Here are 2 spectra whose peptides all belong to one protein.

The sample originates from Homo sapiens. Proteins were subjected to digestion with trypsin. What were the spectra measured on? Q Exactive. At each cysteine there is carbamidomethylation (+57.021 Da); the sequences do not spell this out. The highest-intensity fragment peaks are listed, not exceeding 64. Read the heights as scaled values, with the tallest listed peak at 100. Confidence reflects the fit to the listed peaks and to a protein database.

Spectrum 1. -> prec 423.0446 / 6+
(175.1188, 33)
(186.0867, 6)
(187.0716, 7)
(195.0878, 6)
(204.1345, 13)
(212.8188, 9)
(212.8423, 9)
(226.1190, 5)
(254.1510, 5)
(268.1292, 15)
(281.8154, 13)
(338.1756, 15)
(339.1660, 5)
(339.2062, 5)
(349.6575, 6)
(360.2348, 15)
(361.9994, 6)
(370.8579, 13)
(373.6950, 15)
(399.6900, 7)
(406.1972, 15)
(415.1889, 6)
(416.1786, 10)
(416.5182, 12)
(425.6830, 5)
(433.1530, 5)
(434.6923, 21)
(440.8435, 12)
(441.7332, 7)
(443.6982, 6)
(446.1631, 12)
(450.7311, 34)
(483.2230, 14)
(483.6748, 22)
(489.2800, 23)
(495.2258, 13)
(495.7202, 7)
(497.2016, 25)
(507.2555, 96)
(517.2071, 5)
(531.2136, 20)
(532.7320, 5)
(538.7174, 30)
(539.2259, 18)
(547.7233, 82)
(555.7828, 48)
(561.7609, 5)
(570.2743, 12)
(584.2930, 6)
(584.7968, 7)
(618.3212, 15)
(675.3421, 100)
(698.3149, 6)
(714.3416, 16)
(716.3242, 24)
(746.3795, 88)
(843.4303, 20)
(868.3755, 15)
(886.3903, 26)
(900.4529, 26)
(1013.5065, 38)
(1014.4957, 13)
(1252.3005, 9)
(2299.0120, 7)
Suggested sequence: GDTGAKGEP[Oxidation]GPVGVQGPP[Oxidation]GPAGEEGKR
Confidence in the match: 90%
Also possible: n/a
Explained peaks: y6 (675.3421), y10^2 (507.2555), y7 (746.3795), y11^2 (555.7828), y10 (1013.5065), y9^2 (450.7311), y1 (175.1188), b10 (886.3903), y9 (900.4529), b8 (716.3242), y4 (489.2800), b10-18^2 (434.6923), y8 (843.4303), b10-18 (868.3755), y5 (618.3212), y7^2 (373.6950), internal-P[Oxidation]GP (268.1292), y6^2 (338.1756), y3 (360.2348), b11-18^2 (483.2230), y8^3 (281.8154), y11^3 (370.8579), b13^2 (570.2743), y12^2 iso1 (584.7968), internal-GE (187.0716), y9-18^2 (441.7332), y12^2 (584.2930), b8-18^2 (349.6575), b10^2 (443.6982), b8-18 (698.3149), b9^2 (415.1889), internal-QG (186.0867), internal-GPA (226.1190), b13-17^2 (561.7609), internal-GPV (254.1510), internal-P[Oxidation]GPA (339.1660)

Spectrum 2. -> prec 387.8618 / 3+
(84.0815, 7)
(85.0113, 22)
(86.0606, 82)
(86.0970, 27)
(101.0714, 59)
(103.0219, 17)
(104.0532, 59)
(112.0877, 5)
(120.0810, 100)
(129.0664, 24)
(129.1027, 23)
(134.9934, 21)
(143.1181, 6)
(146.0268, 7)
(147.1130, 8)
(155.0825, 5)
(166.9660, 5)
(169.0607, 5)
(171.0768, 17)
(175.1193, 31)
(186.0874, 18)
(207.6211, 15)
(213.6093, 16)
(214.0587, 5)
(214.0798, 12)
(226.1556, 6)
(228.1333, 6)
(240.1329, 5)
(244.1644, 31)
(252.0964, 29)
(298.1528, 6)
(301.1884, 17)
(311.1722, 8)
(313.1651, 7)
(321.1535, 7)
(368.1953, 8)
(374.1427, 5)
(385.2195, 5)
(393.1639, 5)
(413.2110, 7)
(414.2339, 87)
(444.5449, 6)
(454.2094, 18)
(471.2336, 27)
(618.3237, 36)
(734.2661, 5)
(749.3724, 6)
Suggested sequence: GQAGVMGFP[Oxidation]GPK
Confidence in the match: 90%
Also possible: n/a
Explained peaks: Imm-F (120.0810), y4 (414.2339), Imm-Q (101.0714), Imm-M (104.0532), y6 (618.3237), y2 (244.1644), internal-AG (129.0664), y1-18 (129.1027), b2 (186.0874), internal-P[Oxidation]G (171.0768), y3 (301.1884), y4^2 (207.6211), y1 (147.1130), b5 (413.2110), Imm-K-17 (84.0815), y2-18 (226.1556), internal-AGV (228.1333), y7 (749.3724), a5 (385.2195), b2-17 (169.0607), internal-GP (155.0825)

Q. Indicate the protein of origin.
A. Collagen alpha-1(I) chain (COL1A1, P02452).

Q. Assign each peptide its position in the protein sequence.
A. GDTGAKGEPGPVGVQGPPGPAGEEGKR (443-469), GQAGVMGFPGPK (575-586).

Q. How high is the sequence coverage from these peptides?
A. Sequence coverage is 3% (39 of 1464 residues).